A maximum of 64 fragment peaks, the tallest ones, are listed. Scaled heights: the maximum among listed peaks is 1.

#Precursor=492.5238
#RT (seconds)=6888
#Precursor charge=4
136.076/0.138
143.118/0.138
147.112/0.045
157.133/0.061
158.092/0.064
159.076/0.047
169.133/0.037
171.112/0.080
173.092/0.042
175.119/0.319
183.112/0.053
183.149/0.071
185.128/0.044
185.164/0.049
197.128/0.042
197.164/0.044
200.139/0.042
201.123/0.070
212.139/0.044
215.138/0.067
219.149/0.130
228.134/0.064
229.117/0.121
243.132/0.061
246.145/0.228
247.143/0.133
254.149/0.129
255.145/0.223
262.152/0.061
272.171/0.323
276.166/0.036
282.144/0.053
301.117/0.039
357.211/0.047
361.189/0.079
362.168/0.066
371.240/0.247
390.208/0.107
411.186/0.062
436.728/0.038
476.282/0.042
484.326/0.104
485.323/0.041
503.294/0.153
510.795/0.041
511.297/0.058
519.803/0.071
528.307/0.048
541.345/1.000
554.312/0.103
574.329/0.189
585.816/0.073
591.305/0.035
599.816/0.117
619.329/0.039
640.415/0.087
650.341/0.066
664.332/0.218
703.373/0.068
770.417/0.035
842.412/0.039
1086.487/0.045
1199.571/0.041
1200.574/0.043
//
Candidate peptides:
* KLDEVRPISC(cam)Q(deam)VGIVPR, weak, 40%
* none of these, weak, 60%
Peaks accounted for: 143.118: internal GI-CO; 158.092: y1-NH3; 169.133: internal VP-CO; 171.112: internal GI; 175.119: y1; 183.112: internal IS-H2O; 197.128: internal VP; 201.123: internal IS; 229.117: internal LD; 255.145: y2-NH3; 272.171: y2; 357.211: b3; 371.240: y3; 476.282: b8^2+; 484.326: y4; 510.795: b9-H2O^2+; 519.803: b9^2+; 541.345: y5; 591.305: b10-NH3^2+; 599.816: b10^2+; 640.415: y6; 664.332: b11^2+

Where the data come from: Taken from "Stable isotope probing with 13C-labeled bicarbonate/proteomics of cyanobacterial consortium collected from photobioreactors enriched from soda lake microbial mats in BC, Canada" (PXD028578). Stable isotope probing with 13C-bicarbonate combined with metaproteomics was used to follow carbon transfer from the cyanobacterium Candidatus Phormidium alkaliphilum to heterotrophic members of an alkaliphilic soda-lake consortium. Cultures from a stirred photobioreactor received 2% 13C bicarbonate under a 16:8 h light:dark cycle. Samples were taken initially and at the end of each day and night over two days. The sample: organism: cyanobacterial consortium (Candidatus Phormidium alkaliphilum with heterotrophic bacteria); material: cell pellet; treatment: 13C-bicarbonate (2% 13C); setting: stirred photobioreactor, 16:8 h light:dark. The proteins were cleaved with trypsin. The peptide ions were fragmented by HCD; the mass spectrometer was Q Exactive.